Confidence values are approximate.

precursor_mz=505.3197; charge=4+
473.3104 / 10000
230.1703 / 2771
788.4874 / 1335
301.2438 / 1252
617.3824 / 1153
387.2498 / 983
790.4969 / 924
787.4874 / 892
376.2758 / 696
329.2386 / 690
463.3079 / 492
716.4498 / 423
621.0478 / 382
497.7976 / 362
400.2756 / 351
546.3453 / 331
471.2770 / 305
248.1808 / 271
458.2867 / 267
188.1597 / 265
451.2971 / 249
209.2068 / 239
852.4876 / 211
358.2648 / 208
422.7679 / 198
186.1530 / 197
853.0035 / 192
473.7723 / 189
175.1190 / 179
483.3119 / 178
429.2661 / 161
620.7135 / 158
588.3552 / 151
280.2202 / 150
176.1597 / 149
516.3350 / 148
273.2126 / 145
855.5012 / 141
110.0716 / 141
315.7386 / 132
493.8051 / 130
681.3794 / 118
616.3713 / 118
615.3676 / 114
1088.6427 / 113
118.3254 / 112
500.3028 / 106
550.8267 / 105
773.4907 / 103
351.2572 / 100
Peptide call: (+229.16)-K(+229.16)ADAAANQGK(+229.16)K(+229.16) [probable, 90%]
Mods: a TMT 6/10/11-plex tag on the N-terminus, a TMT 6/10/11-plex tag on K1, a TMT 6/10/11-plex tag on K10 and a TMT 6/10/11-plex tag on K11
Molecular formula: C77[13C]16H160N20[15N]4O24
Precursor error: +2.1 ppm
Share of listed intensity explained: 20%
Bonds covered: 6 of 10
Order not shown by the fragments: K1-D3, Q8-K10
Peak labels: 376.2758 y1, 773.4907 b3, 387.2498 b3^2+, 422.7679 b4^2+, 458.2867 b5^2+, 493.8051 b6^2+, 550.8267 b7^2+, 358.2648 y1-H2O, 451.2971 y4-NH3^2+, 230.1703 intact tag

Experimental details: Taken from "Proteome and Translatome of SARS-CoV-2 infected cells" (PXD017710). Organism of origin: Homo sapiens. The sample: run type: fraction series; material: cells; fraction: 6. The proteins had been digested by trypsin. The mass spectrometer used was Q Exactive HF, with HCD as the fragmentation method.